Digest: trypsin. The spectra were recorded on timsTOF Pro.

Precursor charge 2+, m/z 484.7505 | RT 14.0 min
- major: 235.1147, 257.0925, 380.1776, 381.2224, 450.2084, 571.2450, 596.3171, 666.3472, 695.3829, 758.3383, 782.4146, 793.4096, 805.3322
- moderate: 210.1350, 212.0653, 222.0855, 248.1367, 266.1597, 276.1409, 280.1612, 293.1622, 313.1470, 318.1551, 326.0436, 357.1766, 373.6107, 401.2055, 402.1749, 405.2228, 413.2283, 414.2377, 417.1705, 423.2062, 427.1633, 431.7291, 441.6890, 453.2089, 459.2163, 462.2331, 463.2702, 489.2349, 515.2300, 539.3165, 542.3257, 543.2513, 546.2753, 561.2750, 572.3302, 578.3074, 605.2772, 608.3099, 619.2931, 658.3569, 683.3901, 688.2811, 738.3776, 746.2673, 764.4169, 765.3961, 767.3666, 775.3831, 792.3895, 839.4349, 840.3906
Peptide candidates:
1. WSVNTPHK (0.95)
PTMs: none
Backbone bonds with an ion: 4 of 7
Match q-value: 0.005
Measured neutral mass: 967.486 Da
Ions assigned: y2-H2O = 266.1597, y3 = 381.2224, int NTPH = 450.2084, b5-NH3 = 571.2450, y5-H2O = 578.3074, y5 = 596.3171, y6 = 695.3829, y7-H2O = 764.4169, y7-NH3 = 765.3961, y7 = 782.4146